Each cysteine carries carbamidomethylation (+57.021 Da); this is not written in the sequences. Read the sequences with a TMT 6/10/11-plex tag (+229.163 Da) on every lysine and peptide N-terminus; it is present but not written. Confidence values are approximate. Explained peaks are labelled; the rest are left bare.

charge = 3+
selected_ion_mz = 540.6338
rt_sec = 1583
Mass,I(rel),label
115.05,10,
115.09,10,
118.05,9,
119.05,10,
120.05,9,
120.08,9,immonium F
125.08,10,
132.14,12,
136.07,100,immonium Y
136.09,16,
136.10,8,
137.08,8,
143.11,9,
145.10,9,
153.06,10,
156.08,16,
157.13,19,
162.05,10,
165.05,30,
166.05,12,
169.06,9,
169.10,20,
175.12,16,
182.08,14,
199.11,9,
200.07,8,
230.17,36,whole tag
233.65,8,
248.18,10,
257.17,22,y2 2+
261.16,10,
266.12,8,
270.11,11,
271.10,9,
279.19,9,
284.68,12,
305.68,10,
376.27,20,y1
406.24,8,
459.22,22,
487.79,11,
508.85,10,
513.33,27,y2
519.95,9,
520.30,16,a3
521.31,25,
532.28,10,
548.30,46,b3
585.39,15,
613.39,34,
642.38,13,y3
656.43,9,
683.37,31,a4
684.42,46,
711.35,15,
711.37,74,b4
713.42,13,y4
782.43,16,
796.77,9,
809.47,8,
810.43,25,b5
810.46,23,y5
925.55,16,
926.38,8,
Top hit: NGFYVPAEHK
Conf.: 0.99
PTMs: only the fixed ones
Elemental formula: C70[13C]8H116N16[15N]2O19
Theoretical neutral mass: 1618.8873 Da
Cleavages seen: 7 of 9
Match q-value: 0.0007
Measured neutral mass: 1618.880 Da
Stretches of unproven order: N1-F3

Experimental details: The sample: organism: Haematococcus pluvialis; material: extracellular vesicles from culture medium; treatment: high light (350 µmol/m2/s) and sodium acetate (45 mM) stress; extract: exosome protein extraction kit, tryptic peptides; method: TMT labelling, HPLC fractionation, LC-MS/MS. Peptides were produced with trypsin as the protease.